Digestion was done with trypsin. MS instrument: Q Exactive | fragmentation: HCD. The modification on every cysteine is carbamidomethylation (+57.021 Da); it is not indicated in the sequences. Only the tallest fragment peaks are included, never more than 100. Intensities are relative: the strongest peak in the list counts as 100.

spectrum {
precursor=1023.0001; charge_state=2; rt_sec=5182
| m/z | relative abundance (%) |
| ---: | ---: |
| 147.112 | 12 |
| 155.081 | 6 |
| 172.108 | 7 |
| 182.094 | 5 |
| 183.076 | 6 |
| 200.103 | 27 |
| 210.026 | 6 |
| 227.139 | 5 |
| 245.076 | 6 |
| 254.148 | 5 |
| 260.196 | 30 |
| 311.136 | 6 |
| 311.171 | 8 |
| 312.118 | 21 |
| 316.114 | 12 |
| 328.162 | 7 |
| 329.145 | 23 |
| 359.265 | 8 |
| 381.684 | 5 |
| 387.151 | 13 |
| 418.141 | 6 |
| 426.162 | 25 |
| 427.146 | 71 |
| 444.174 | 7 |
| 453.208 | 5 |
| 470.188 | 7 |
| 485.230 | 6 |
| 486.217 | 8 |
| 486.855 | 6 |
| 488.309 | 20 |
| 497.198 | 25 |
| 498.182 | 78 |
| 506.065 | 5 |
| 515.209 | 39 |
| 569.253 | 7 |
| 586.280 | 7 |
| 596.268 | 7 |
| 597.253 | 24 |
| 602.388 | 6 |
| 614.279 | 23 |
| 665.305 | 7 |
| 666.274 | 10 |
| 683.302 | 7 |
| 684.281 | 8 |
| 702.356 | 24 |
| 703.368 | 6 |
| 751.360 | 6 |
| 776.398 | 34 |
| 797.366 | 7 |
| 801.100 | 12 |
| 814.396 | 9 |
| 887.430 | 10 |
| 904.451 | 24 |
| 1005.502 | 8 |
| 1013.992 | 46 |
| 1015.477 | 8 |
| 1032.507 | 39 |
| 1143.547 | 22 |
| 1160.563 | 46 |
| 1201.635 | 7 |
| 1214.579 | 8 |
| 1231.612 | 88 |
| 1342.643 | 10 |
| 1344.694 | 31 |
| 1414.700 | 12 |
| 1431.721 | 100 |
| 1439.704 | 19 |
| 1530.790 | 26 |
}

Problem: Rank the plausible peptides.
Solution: QAEDAVSLAQQQCQEVLK [99%]

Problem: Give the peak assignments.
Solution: y1 (147.112); a2 (172.108); b2-18 (182.094); b2-17 (183.076); b2 (200.103); ED internal (245.076); y2 (260.196); b3-18 (311.136); b3-17 (312.118); AED internal (316.114); AQQ internal (328.162); b3 (329.145); y3 (359.265); AEDA internal (387.151); CQE internal (418.141); b4-18 (426.162); b4-17 (427.146); b4 (444.174); y4 (488.309); b5-18 (497.198); b5-17 (498.182); b5 (515.209); a6 (586.280); b6-18 (596.268); b6-17 (597.253); b6 (614.279); b7-18 (683.302); b7-17 (684.281); y6 (776.398); b8-17 (797.366); b8 (814.396); y7-17 (887.430); y7 (904.451); prec-18^2 (1013.992); y8-17 (1015.477); y8 (1032.507); y9-17 (1143.547); y9 (1160.563); y10-17 (1214.579); y10 (1231.612); y11 (1344.694); y12-17 (1414.700); y12 (1431.721); y13 (1530.790)

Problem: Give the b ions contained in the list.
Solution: b2, b3, b4, b5, b6 and b8.